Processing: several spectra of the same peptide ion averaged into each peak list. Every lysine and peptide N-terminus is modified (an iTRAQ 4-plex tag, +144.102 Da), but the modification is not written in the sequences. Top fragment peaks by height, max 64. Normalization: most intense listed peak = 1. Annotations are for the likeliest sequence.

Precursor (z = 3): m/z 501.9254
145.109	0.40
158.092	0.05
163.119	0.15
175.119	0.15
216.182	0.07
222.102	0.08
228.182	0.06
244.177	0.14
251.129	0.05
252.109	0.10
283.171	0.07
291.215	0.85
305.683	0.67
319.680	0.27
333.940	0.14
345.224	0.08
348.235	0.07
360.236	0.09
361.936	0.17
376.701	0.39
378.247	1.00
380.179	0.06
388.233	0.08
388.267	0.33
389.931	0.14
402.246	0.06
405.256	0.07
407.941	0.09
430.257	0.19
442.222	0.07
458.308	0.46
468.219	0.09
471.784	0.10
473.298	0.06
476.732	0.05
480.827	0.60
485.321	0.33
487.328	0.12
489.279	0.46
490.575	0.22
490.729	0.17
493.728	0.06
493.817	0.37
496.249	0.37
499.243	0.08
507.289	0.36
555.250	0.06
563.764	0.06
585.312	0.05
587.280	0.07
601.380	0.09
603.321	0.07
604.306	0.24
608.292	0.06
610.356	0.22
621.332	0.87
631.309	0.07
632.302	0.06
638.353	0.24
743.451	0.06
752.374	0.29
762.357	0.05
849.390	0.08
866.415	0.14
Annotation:
y1: 291.215
y2: 378.247
y3: 507.289
y4: 621.332
y6: 866.415
b1: 244.177
b2: 430.257
b4: 638.353
b4++: 319.680
b5++: 376.701
b6++: 442.222
b7++: 499.243
b8++: 563.764
y2-H2O: 360.236
y3-H2O: 489.279
y4-H2O: 603.321
y4-NH3: 604.306
y6-NH3: 849.390
y7-NH3++: 493.728
b7-NH3++: 490.729
b8-NH3++: 555.250
a1: 216.182
a3: 473.298
a4: 610.356
precursor-NH3+++: 496.249
precursor++: 752.374
int(HN): 252.109
whole tag: 145.109
Match: VWAHNMNESK
Reliability: 99%
Modifications: only the fixed ones
Order taken from the database: A3-H4

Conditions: In terms of species, the sample is from Plasmodium falciparum. Peptides were fragmented with HCD.